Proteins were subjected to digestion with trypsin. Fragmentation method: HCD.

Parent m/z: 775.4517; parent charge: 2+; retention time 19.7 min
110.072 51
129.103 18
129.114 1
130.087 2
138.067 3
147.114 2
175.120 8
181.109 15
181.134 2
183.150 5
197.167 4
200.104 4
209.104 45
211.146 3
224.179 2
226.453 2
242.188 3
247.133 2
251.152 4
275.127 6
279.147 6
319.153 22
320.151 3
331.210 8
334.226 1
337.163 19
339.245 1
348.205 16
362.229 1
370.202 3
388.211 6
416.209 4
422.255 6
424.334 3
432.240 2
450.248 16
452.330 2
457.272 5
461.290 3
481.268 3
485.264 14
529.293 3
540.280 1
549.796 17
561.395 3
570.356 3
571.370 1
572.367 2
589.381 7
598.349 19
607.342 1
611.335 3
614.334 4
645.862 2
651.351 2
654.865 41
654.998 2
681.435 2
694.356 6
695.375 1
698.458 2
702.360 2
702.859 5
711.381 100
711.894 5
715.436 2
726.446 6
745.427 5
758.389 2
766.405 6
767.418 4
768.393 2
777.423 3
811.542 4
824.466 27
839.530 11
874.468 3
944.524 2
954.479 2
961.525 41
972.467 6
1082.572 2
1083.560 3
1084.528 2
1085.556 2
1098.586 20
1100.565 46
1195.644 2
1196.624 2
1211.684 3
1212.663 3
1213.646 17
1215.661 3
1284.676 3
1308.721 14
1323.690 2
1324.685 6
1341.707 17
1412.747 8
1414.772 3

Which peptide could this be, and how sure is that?
1. KLPIHHIPGPEGVR | 99%

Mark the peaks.
110.07 [Imm-H] | 129.11 [Imm-R] | 175.12 [y1] | 183.15 [internal-LP-CO] | 211.15 [internal-LP] | 224.18 [b2-H2O] | 242.19 [b2] | 247.13 [internal-HH-CO] | 251.15 [internal-IH] | 275.13 [internal-HH] | 331.21 [y3] | 339.25 [b3] | 348.21 [internal-PIH] | 388.21 [internal-IHH] | 452.33 [b4] | 461.29 [internal-LPIH] | 481.27 [y9²⁺] | 485.26 [internal-PIHH] | 540.28 [y5-NH3] | 549.80 [y10²⁺] | 571.37 [b5-H2O] | 589.38 [b5] | 598.35 [internal-PIHHI] | 614.33 [y6] | 645.86 [y12-H2O²⁺] | 654.87 [y12²⁺] | 694.36 [y7-NH3] | 711.38 [y7] | 726.45 [b6] | 824.47 [y8] | 839.53 [b7] | 961.53 [y9] | 1098.59 [y10] | 1308.72 [y12]

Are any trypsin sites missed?
Yes, 1; the enzyme did not cut after K1.

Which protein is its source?
NAD-dependent epimerase/dehydratase domain-containing protein (LOC123183154, A0A0C4BIT2), residues 292 to 305.

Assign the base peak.
That's y7 at m/z 711.381, in other words the last 7 residues (PGPEGVR), charge 1+.

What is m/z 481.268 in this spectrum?
At m/z 481.268: y9²⁺, corresponding to the last 9 residues (HIPGPEGVR), charge 2+.